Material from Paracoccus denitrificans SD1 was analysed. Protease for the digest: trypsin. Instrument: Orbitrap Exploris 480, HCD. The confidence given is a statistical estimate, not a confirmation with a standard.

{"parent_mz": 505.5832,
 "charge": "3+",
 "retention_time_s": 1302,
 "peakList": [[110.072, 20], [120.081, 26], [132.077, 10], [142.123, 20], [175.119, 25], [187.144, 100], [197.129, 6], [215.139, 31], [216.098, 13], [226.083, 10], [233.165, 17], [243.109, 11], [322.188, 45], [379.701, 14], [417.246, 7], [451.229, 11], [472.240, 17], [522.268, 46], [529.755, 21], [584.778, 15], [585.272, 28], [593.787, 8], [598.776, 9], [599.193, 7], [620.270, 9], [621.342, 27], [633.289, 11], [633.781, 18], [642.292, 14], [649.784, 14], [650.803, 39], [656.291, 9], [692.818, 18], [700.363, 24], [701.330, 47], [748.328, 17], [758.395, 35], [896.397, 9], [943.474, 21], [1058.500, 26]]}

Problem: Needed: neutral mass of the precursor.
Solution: 1513.728 Da. Working: subtract the proton mass 1.00728 from the m/z, then multiply by 3.

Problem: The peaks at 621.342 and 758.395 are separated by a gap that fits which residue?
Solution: Gap 137.053: histidine (H), residue mass 137.059.

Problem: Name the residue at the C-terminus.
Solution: Arginine (R).

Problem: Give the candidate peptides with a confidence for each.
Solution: ITNQDGQHVAEFR
Chance of being right: 0.99
Alternative assignments: n/a

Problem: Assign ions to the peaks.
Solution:
mz,ion
110.072,immonium H
120.081,immonium F
175.119,y1
187.144,a2
197.129,b2-H2O
215.139,b2
216.098,int TN
243.109,int NQ
322.188,y2
379.701,y6 2+
451.229,y3
472.240,y8 2+
522.268,y4
529.755,y9 2+
584.778,y10-H2O 2+
585.272,y10-NH3 2+
593.787,y10 2+
621.342,y5
642.292,y11-NH3 2+
650.803,y11 2+
692.818,y12-NH3 2+
701.330,y12 2+
758.395,y6
943.474,y8
1058.500,y9

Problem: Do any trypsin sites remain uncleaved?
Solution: The peptide contains none.

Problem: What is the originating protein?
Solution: Phenylacetic acid degradation protein PaaD (Pden_4800, A1BBG7), residues 127 to 139.

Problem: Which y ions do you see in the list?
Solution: y1, y2, y3, y4, y5, y6, y8, y9, y10, y11 and y12.